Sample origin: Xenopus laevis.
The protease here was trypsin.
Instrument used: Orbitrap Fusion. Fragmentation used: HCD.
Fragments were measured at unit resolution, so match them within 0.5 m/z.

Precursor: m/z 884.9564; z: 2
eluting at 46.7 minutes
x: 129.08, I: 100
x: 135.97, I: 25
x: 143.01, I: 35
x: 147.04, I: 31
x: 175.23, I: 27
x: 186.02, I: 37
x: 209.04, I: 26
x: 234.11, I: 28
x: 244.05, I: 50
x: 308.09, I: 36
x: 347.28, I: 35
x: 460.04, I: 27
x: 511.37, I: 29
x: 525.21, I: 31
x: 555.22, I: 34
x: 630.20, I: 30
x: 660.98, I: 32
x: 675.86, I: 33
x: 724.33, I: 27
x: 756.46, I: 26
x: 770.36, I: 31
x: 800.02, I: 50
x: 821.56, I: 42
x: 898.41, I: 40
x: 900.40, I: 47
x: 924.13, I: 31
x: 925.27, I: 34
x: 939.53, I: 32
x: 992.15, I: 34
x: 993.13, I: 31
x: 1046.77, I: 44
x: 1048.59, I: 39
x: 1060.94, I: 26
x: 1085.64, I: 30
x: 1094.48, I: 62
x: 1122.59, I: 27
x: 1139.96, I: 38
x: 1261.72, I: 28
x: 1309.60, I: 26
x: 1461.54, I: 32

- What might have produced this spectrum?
  * LGHAETDEQLQSIISK | very strong

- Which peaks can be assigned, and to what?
  129.08 -> y1-H2O; 143.01 -> a2; 147.04 -> y1; 234.11 -> y2; 308.09 -> b3; 347.28 -> y3; 460.04 -> y4; 724.33 -> b7; 800.02 -> y14(2+); 1094.48 -> b10; 1261.72 -> y11; 1309.60 -> b12; 1461.54 -> y13

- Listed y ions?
  y1, y2, y3, y4, y11, y13 and y14.

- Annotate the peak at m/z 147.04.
  m/z 147.04 is labelled y1, which refers to the last residue (K), charge 1+.